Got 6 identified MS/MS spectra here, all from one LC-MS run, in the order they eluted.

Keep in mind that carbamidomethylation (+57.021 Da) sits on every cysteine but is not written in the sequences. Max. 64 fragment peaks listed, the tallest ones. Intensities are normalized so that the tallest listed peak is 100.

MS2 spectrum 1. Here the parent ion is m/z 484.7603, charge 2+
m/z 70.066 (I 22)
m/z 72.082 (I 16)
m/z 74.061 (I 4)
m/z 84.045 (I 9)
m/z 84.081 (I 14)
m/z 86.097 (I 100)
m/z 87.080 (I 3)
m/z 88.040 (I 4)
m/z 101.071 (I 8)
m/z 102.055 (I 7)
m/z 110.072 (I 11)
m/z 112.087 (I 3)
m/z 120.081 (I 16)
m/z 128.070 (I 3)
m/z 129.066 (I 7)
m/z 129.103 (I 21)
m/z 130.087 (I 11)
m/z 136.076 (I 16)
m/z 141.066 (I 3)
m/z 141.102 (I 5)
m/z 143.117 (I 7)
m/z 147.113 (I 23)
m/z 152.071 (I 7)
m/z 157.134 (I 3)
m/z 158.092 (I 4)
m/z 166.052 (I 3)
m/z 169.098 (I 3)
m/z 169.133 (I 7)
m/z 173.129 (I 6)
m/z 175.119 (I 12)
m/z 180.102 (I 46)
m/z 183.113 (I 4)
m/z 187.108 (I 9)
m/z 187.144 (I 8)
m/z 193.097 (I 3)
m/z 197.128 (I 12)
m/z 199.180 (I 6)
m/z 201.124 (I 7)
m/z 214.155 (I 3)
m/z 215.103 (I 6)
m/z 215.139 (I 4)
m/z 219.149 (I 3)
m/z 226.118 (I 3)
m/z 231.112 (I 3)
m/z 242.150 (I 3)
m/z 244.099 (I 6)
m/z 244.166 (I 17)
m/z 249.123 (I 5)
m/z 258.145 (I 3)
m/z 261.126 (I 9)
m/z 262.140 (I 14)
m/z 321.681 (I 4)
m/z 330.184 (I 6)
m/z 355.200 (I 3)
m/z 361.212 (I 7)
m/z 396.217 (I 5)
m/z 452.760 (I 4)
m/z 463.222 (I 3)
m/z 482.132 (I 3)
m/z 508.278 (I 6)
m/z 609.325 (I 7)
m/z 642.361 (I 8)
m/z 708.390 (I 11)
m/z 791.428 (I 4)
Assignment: LM(ox)VTFVDK
Confidence: near certain, 99%
Formula: C44H73N9O13S; Cleavages seen: 6 of 7; Protein match: Major sperm protein (vpr-1, O44782); Residues: 120-127; Measured neutral mass: 967.506 Da; Residues whose order the peaks leave open: L1-M2
Fragment matches: 147.113 is y1; 262.140 is y2; 361.212 is y3; 508.278 is y4; 609.325 is y5; 708.390 is y6; 261.126 is b2; 129.103 is y1-H2O; 130.087 is y1-NH3; 791.428 is y7-CH4SO; 197.128 is b2-CH4SO; 452.760 is parent-CH4SO++; 463.222 is internal TFVD; 72.082 is V immonium; 74.061 is T immonium; 84.081 is K-NH3 immonium; 86.097 is L/I immonium; 88.040 is D immonium; 120.081 is F immonium

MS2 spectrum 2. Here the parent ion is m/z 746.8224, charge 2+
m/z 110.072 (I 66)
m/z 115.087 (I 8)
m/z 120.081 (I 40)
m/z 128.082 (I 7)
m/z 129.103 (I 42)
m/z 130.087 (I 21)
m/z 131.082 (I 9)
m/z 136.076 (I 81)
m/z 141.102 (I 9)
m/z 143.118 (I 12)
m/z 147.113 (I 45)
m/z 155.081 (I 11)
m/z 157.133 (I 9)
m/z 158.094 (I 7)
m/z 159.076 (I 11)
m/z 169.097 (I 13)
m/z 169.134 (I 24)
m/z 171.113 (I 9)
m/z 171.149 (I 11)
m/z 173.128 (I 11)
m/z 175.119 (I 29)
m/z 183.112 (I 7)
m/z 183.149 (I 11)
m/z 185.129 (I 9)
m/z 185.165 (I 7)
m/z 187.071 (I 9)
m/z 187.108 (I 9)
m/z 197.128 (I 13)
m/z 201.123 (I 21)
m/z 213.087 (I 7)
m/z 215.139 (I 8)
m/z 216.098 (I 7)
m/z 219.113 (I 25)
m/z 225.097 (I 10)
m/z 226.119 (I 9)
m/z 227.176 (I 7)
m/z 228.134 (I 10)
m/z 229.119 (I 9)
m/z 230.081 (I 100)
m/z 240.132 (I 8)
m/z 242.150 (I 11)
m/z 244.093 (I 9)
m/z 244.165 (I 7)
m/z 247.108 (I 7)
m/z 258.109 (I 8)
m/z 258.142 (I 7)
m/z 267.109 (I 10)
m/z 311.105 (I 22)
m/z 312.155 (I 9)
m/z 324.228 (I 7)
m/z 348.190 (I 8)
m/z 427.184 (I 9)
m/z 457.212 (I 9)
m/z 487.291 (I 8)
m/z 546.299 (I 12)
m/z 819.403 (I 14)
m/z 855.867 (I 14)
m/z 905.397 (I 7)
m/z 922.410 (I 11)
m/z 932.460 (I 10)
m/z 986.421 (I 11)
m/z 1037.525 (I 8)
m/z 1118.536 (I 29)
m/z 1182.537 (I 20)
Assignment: YM(ox)PVDDALDM(ox)YK
Confidence: very likely, 90%
Formula: C65H97N13O23S2; Cleavages seen: 4 of 11; Protein match: Uncharacterized protein (C18B2.3, Q18074); Residues: 173-184; Measured neutral mass: 1491.630 Da; Residues whose order the peaks leave open: Y1-M2, P3-V4, D5-D9, M10-Y11
Fragment matches: 147.113 is y1; 457.212 is y3; 986.421 is y8; 1182.537 is y10; 311.105 is b2; 129.103 is y1-H2O; 130.087 is y1-NH3; 922.410 is y8-CH4SO; 1118.536 is y10-CH4SO; 247.108 is b2-CH4SO; 312.155 is internal PVD; 427.184 is internal PVDD; 136.076 is Y immonium

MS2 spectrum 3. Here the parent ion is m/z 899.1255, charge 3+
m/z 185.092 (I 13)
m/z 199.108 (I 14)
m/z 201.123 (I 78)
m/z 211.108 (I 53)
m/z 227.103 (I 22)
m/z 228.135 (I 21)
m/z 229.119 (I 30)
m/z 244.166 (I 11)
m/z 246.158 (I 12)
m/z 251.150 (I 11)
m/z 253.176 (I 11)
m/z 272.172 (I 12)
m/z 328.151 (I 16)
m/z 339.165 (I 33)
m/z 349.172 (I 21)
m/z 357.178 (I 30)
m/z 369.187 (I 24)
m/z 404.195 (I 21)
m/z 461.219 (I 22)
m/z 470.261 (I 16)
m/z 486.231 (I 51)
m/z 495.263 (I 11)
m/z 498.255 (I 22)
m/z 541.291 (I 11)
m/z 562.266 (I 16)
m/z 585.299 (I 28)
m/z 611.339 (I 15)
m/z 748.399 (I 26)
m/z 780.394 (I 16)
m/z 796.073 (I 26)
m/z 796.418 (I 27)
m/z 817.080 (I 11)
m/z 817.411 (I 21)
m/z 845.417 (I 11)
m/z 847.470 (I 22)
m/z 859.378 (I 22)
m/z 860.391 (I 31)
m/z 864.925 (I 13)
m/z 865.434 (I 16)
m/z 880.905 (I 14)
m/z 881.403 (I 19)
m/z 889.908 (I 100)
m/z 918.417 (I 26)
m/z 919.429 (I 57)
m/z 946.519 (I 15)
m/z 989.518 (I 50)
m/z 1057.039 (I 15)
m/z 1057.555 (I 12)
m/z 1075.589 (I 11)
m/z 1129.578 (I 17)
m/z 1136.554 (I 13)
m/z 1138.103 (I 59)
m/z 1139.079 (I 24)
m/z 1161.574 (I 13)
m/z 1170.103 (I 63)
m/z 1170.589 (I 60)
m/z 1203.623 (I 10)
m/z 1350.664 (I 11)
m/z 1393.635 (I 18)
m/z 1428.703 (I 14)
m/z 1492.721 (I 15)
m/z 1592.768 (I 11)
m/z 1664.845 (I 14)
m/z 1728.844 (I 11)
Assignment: EVQPETGIIHVVEQM(ox)PGHIVHSDK
Confidence: very likely, 90%
Formula: C117H187N33O38S; Cleavages seen: 11 of 23; Protein match: Putative phospholipase B-like 1 (Y37D8A.2, Q9XWV2); Residues: 349-372; Measured neutral mass: 2694.355 Da; Residues whose order the peaks leave open: E1-V2, P4-E5, T6-I9, H10-V11, E13-Q14, P16-I19, S22-K24
Fragment matches: 349.172 is y3; 486.231 is y4; 585.299 is y5; 989.518 is y9; 495.263 is y9++; 1136.554 is y10; 1393.635 is y12; 1492.721 is y13; 1728.844 is y15; 864.925 is y15++; 1057.039 is y19++; 1170.103 is y21++; 229.119 is b2; 357.178 is b3; 1203.623 is b11; 780.394 is b14++; 1664.845 is y15-CH4SO; 1161.574 is y21-NH3++; 211.108 is b2-H2O; 339.165 is b3-H2O; 845.417 is b15-NH3++; 201.123 is a2; 328.151 is internal PET; 498.255 is internal PETGI; 611.339 is internal PETGII; 865.434 is y15++ isotope

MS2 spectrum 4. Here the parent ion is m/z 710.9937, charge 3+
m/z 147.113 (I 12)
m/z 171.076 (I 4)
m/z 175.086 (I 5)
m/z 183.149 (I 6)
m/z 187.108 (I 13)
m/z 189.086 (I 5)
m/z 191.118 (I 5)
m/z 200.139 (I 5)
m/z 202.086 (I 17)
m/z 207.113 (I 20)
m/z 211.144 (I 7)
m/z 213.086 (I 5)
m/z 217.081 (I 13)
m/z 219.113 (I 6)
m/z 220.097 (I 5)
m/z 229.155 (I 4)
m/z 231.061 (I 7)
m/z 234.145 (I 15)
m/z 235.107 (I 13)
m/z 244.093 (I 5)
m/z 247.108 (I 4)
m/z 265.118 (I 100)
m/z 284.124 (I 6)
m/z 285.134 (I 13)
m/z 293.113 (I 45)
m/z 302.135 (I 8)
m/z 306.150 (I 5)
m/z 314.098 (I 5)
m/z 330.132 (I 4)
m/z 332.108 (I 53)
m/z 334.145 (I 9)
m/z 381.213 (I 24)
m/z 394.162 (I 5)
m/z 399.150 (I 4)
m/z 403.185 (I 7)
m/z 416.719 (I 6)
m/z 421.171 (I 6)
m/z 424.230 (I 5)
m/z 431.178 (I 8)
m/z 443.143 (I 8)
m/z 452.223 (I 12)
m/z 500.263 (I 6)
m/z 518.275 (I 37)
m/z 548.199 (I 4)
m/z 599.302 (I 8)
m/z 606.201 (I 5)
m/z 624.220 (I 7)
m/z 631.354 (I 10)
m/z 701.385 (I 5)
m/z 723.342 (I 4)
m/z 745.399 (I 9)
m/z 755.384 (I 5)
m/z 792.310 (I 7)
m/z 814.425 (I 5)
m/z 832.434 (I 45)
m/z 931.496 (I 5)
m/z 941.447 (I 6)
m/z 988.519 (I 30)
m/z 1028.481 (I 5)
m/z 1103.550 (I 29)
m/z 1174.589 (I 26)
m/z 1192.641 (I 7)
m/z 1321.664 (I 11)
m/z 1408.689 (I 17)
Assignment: YETDDVSFADGVSNIHFSK
Confidence: near certain, 99%
Formula: C94H135N23O34; Cleavages seen: 16 of 18; Protein match: glucuronosyltransferase (ugt-29, H2L0C9); Residues: 341-359; Measured neutral mass: 2129.959 Da; Residues whose order the peaks leave open: Y1-E2
Fragment matches: 147.113 is y1; 234.145 is y2; 381.213 is y3; 518.275 is y4; 631.354 is y5; 745.399 is y6; 832.434 is y7; 416.719 is y7++; 931.496 is y8; 988.519 is y9; 1103.550 is y10; 1174.589 is y11; 1321.664 is y12; 1408.689 is y13; 293.113 is b2; 394.162 is b3; 624.220 is b5; 500.263 is y4-H2O; 814.425 is y7-H2O; 606.201 is b5-H2O; 792.310 is b7-H2O; 265.118 is a2; 187.108 is internal VS; 189.086 is internal TD-CO; 191.118 is internal FA-CO; 207.113 is internal SF-CO; 217.081 is internal TD; 219.113 is internal FA; 231.061 is internal DD; 235.107 is internal SF; 244.093 is internal ADG; 284.124 is internal DVS-H2O; 285.134 is internal HF; 302.135 is internal DVS; 314.098 is internal TDD-H2O; 330.132 is internal DDV; 332.108 is internal TDD; 421.171 is internal SFAD; 431.178 is internal TDDV; 452.223 is internal SNIH

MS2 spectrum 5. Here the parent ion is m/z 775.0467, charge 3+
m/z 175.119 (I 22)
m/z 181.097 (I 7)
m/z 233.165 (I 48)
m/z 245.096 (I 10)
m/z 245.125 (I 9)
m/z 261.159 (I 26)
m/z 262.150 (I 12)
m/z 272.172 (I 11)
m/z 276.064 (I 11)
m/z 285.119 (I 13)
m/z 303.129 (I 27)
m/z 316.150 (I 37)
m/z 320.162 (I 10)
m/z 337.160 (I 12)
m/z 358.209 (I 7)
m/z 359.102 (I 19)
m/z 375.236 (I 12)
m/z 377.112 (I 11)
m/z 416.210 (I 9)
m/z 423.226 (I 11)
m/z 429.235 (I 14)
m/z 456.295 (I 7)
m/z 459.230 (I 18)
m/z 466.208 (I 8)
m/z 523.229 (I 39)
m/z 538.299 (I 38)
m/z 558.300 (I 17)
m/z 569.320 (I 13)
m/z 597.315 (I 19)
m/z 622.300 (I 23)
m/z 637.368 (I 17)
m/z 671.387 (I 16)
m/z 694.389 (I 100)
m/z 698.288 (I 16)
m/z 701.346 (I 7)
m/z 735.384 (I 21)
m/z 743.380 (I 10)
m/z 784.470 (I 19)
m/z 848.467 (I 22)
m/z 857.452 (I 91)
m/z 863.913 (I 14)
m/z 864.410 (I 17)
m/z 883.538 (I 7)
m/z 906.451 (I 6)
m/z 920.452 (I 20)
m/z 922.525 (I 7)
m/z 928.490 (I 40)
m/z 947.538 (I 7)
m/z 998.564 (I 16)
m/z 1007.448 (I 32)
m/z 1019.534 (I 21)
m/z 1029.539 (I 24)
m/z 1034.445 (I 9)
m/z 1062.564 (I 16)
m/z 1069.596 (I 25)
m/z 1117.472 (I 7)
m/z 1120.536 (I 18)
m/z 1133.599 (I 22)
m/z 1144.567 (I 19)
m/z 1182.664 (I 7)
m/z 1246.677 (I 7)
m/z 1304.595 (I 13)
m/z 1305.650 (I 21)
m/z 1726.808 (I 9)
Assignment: LFAQHPPEVCDTAYGVYLSR
Confidence: near certain, 99%
Formula: C105H155N27O31S; Cleavages seen: 13 of 19; Protein match: Ig-like domain-containing protein (igcm-3, Q22096); Residues: 566-585; Measured neutral mass: 2322.118 Da; Residues whose order the peaks leave open: L1-F2, A3-H5, P6-V9
Fragment matches: 175.119 is y1; 262.150 is y2; 375.236 is y3; 538.299 is y4; 637.368 is y5; 694.389 is y6; 857.452 is y7; 429.235 is y7++; 928.490 is y8; 1029.539 is y9; 1144.567 is y10; 1304.595 is y11; 1726.808 is y15; 863.913 is y15++; 261.159 is b2; 597.315 is b5; 1019.534 is b9; 245.125 is y2-NH3; 358.209 is y3-NH3; 233.165 is a2; 569.320 is a5; 276.064 is internal CD; 320.162 is internal YGV; 337.160 is internal AQH; 359.102 is internal CDT-H2O; 377.112 is internal CDT; 423.226 is internal PPEV; 864.410 is y15++ isotope
Further peaks fit a co-eluting peptide: SSQIADVLLVGGM(ox)SR (2+, m/z 774.91): 303.129 is b3; 466.208 is y4; 523.229 is y5; 622.300 is y6; 701.346 is b7; 735.384 is y7; 848.467 is y8; 947.538 is y9; 1062.564 is y10; 1133.599 is y11; 1246.677 is y12

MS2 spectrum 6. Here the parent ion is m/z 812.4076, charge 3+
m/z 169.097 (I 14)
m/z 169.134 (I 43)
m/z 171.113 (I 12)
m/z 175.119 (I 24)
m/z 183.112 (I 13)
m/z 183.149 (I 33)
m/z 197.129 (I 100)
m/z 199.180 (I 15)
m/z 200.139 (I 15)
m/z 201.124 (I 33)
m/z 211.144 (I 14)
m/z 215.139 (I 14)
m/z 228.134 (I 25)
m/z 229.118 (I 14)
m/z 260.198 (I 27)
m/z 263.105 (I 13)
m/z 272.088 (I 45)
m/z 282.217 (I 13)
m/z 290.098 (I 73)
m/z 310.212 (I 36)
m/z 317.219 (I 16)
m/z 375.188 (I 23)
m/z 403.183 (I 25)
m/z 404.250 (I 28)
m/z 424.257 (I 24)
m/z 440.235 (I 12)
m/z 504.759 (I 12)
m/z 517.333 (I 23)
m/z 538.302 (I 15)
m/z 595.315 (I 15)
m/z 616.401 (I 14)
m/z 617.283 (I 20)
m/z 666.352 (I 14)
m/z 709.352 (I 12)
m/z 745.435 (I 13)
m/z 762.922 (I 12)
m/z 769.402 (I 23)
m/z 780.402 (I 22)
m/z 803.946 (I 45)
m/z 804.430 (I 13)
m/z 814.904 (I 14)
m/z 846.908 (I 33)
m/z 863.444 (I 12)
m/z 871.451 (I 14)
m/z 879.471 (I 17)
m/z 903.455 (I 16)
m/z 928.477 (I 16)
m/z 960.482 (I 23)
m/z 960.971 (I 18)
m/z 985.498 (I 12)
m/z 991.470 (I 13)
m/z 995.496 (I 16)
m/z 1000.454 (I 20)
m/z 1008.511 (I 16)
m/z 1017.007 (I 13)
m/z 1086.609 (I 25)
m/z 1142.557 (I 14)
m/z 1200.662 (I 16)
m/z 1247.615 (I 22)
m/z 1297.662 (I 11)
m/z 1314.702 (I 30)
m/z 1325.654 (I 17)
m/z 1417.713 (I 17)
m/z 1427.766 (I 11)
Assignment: SSDILNIM(ox)QGISEEERDELLK
Confidence: very likely, 90%
Formula: C101H171N27O40S; Cleavages seen: 8 of 20; Protein match: Phospholipid/glycerol acyltransferase domain-containing protein (acl-5, Q21812); Residues: 456-476; Measured neutral mass: 2434.201 Da; Residues whose order the peaks leave open: S1-D3, M8-Q9, G10-I11, S12-L19, L20-K21
Fragment matches: 260.198 is y2; 1247.615 is y10; 1417.713 is y12; 709.352 is y12++; 846.908 is y14++; 903.455 is y15++; 960.482 is y16++; 1017.007 is y17++; 290.098 is b3; 403.183 is b4; 1142.557 is y9-H2O; 871.451 is y15-CH4SO++; 928.477 is y16-CH4SO++; 1008.511 is y17-NH3++; 272.088 is b3-H2O; 375.188 is a4

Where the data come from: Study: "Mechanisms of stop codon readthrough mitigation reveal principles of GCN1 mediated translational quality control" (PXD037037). Species in the dataset: Caenorhabditis elegans and Homo sapiens. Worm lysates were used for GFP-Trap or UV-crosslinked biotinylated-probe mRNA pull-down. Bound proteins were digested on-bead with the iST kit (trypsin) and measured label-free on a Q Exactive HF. Digestion protease: trypsin. MS instrument: Q Exactive HF | fragmentation: HCD.